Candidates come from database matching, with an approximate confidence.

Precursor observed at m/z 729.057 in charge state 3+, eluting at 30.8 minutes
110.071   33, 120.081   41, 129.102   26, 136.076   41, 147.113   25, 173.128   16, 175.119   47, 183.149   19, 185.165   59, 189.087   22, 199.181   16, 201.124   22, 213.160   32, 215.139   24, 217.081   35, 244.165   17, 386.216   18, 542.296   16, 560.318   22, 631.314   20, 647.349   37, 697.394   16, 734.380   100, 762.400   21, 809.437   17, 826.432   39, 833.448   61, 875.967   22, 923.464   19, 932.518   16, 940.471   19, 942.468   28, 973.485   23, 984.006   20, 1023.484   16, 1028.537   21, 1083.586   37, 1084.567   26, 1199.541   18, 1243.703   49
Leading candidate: VLTAFDSHAPLTVVSSSGQIR (prob. 90%)
Explained intensity: 53% | Backbone bonds with an ion: 8 of 20 | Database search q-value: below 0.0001 | Organism: Homo sapiens
Labelled peaks: imm H = 110.071; imm F = 120.081; int TV-CO = 173.128; y1 = 175.119; a2 = 185.165; int TV = 201.124; b2 = 213.160; int LT = 215.139; y5 = 560.318; b6 = 647.349; b7 = 734.380; y8 = 833.448; y9 = 932.518; b19-H2O(2+) = 940.471; b9 = 942.468; y12 = 1243.703

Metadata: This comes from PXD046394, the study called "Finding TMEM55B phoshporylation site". The material is from Homo sapiens. Sample conditions: strain: U2OS; material: cells; genotype: TMEM55B wild type-GFP expression (adenovirus); treatment: sodium arsenite; dose: 300 µM; time: 2 h; extract: GFP pull-down, gel band, chymotrypsin digest. Acquisition details: instrument Orbitrap Fusion Lumos, fragmentation HCD.